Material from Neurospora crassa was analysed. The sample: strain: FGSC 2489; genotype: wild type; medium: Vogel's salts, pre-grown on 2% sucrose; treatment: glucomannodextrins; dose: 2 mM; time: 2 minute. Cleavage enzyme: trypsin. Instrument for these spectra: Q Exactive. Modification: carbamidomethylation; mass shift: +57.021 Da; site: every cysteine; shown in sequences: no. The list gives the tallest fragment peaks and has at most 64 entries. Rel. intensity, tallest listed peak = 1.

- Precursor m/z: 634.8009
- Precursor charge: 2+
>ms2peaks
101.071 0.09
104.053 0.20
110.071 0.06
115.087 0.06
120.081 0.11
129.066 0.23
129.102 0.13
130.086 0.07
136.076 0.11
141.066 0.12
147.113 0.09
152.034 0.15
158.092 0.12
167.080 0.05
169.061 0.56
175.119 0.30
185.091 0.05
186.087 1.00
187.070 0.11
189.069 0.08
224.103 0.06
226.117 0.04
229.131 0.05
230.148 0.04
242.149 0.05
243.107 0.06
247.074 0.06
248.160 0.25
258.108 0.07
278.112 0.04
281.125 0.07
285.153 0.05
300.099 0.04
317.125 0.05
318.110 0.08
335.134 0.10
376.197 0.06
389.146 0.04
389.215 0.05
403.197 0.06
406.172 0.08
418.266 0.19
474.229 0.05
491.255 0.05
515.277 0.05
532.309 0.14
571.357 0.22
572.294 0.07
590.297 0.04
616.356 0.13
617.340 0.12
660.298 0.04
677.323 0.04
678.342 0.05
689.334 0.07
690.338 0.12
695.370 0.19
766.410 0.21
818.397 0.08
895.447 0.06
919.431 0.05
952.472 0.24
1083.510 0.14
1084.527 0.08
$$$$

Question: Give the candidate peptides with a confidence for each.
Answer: GQMGEAYNGITK - 0.99

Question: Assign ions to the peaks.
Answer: 101.07 -> imm(Q), 104.05 -> imm(M), 129.10 -> y(1)-H2O, 130.09 -> y(1)-NH3, 136.08 -> imm(Y), 147.11 -> y(1), 158.09 -> a(2), 169.06 -> b(2)-NH3, 186.09 -> b(2), 187.07 -> internal GE, 189.07 -> internal MG, 230.15 -> y(2)-H2O, 248.16 -> y(2), 258.11 -> internal GEA, 278.11 -> internal YN, 285.15 -> internal NGI, 300.10 -> b(3)-NH3, 317.13 -> b(3), 318.11 -> internal MGE, 335.13 -> internal YNG, 389.15 -> internal MGEA, 406.17 -> internal AYNG, 418.27 -> y(4), 515.28 -> y(5)-NH3, 532.31 -> y(5), 678.34 -> y(6)-NH3, 695.37 -> y(6), 766.41 -> y(7), 895.45 -> y(8), 952.47 -> y(9), 1083.51 -> y(10)

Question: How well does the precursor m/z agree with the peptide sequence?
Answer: Error +0.4 ppm vs. calculated m/z 634.8006.